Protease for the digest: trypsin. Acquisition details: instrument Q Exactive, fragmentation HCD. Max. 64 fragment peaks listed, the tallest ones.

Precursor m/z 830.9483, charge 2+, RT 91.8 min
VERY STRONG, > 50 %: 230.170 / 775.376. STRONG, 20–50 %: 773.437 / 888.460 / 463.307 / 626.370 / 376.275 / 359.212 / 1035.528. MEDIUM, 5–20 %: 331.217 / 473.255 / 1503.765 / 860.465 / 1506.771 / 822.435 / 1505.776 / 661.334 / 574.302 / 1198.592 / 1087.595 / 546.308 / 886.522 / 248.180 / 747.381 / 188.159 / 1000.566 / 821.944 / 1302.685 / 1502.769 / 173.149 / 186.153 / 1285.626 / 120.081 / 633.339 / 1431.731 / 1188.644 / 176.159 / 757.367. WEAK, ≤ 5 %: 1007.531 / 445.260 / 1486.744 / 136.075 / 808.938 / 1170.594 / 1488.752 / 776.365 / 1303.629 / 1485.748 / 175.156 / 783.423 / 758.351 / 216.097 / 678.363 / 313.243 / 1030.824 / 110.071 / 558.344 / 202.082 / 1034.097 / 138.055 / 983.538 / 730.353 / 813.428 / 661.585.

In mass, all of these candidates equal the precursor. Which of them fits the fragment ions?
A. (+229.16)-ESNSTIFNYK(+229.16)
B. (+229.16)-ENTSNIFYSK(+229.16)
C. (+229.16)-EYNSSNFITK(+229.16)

Chosen: B ((+229.16)-ENTSNIFYSK(+229.16)).

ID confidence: 0.99
Fragment annotation:
mz,ion
376.275,y1 +K(+229.16)
463.307,y2 +S
626.370,y3 +Y
773.437,y4 +F
886.522,y5 +I
1000.566,y6 +N
1087.595,y7 +S
1188.644,y8 +T
1302.685,y9 +N
359.212,b1 +(+229.16)-E
473.255,b2 +N
574.302,b3 +T
661.334,b4 +S
775.376,b5 +N
888.460,b6 +I
1035.528,b7 +F
1198.592,b8 +Y
1285.626,b9 +S
983.538,y6-NH3
757.367,b5-H2O
758.351,b5-NH3
331.217,a1
445.260,a2
546.308,a3
633.339,a4
747.381,a5
860.465,a6
1007.531,a7
1170.594,a8
821.944,parent-H2O(2+)
822.435,parent-NH3(2+)
202.082,internal SN
216.097,internal NT
120.081,immonium F
136.075,immonium Y
230.170,intact tag